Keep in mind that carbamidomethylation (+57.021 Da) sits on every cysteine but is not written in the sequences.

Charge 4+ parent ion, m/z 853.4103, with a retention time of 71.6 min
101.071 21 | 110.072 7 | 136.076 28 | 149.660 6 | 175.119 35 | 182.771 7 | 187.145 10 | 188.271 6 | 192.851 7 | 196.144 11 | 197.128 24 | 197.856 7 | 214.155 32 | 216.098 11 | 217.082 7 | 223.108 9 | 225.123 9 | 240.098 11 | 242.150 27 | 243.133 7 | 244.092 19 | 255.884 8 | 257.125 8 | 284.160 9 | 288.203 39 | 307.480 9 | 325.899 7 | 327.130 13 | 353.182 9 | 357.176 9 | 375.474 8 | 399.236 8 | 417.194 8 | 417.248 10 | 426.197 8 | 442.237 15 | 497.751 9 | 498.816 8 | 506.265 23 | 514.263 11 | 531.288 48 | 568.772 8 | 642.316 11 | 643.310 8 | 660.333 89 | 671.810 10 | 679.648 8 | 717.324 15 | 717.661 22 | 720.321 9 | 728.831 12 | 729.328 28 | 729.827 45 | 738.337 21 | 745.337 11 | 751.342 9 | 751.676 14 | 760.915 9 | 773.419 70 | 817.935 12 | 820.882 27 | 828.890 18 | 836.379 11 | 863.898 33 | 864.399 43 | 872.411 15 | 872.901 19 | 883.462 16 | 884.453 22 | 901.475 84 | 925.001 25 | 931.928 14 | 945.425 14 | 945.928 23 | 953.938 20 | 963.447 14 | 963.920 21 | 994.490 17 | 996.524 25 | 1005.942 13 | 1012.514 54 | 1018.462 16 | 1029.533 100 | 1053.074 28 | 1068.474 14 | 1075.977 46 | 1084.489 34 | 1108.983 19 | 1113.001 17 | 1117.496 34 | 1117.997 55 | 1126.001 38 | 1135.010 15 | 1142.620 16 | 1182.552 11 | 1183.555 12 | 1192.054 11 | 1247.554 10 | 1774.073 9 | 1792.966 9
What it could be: {"QLSDIEERHNHDLSSYQDTIQQLENELR": "90%"}
Mods: none
Chemical formula: C142H224N44O54
Calculated monoisotopic mass: 3409.6135 Da
Precursor error: -0.4 ppm
Cleavages seen: 11 of 27
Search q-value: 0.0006
Fragment annotation: 101.071: a1, 110.072: Imm-H, 136.076: Imm-Y, 175.119: y1, 214.155: a2, 216.098: QD-CO internal, 217.082: DT internal, 225.123: b2-NH3, 242.150: b2, 243.133: IE internal, 244.092: QD internal, 257.125: QQ internal, 288.203: y2, 357.176: LEN internal, 399.236: y3-H2O, 417.248: y3, 426.197: b4-H2O, 442.237: y7-H2O^2, 506.265: y8-H2O^2, 514.263: y4-NH3, 531.288: y4, 642.316: y5-H2O, 643.310: y5-NH3, 660.333: y5, 671.810: b11-NH3^2, 728.831: b12-H2O^2, 729.328: b12-NH3^2, 729.827: b12-NH3^2 isotope, 773.419: y6, 828.890: b14-H2O^2, 872.411: b15-H2O^2, 872.901: b15-NH3^2, 883.462: y7-H2O, 884.453: y7-NH3, 901.475: y7, 953.938: b16-H2O^2, 1012.514: y8-NH3, 1018.462: b17-NH3^2, 1029.533: y8, 1075.977: b18-NH3^2, 1084.489: b18^2, 1126.001: b19-H2O^2, 1135.010: b19^2, 1142.620: y9, 1182.552: b20-H2O^2

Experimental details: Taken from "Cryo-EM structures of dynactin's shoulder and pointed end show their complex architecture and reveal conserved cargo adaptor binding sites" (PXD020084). The sample originates from Homo sapiens. Conditions of this sample: run type: fraction series; material: purified dynactin complex from brain; treatment: BS3 crosslinking; dose: 1.5 mM BS3; time: 2 hours crosslinking at 4 °C; extract: strong cation exchange crosslink enrichment; fraction: SCX fractions 22-23. The digestion used trypsin. Instrument | Orbitrap Fusion Lumos.